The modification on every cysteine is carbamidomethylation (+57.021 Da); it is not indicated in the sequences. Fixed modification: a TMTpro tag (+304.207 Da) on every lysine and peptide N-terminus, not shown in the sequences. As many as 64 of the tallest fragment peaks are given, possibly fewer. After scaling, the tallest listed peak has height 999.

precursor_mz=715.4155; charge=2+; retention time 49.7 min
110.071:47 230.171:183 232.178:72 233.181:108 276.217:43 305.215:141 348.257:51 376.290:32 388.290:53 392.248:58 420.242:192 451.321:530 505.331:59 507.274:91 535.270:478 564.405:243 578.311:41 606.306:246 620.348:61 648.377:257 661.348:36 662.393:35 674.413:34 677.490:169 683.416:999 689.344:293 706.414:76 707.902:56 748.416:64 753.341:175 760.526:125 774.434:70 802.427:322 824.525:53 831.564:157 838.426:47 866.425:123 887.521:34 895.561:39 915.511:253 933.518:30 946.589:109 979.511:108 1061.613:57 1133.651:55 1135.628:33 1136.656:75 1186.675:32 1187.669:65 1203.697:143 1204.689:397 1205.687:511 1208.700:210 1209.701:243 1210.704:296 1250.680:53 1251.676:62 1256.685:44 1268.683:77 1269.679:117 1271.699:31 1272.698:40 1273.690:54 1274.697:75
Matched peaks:
mz,ion
451.321,y1 +K
564.405,y2 +L
677.490,y3 +L
824.525,y4 +M[+15.9949]
895.561,y5 +A
420.242,b1 +D
535.270,b2 +D
606.306,b3 +A
753.341,b4 +M[+15.9949]
866.425,b5 +L
979.511,b6 +L
760.526,y4-64
831.564,y5-64
946.589,y6-64
689.344,b4-64
802.427,b5-64
915.511,b6-64
392.248,a1
507.274,a2
578.311,a3
838.426,a5
683.416,parent-64^2+
706.414,parent-18^2+
305.215,tag ion
Top hit: DDAM[+15.9949]LLK - 99%
Elemental formula: C50[13C]14H110N10[15N]4O19S
Precursor error: +1.5 ppm
Share of listed intensity explained: 56%
Bond coverage: 6 of 6
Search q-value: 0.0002
From protein: 60 kDa heat shock protein, mitochondrial (HSPD1, P10809)

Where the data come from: Sample from Homo sapiens. Conditions of this sample: material: cells. Protein digestion was performed with trypsin. Fragmented by HCD.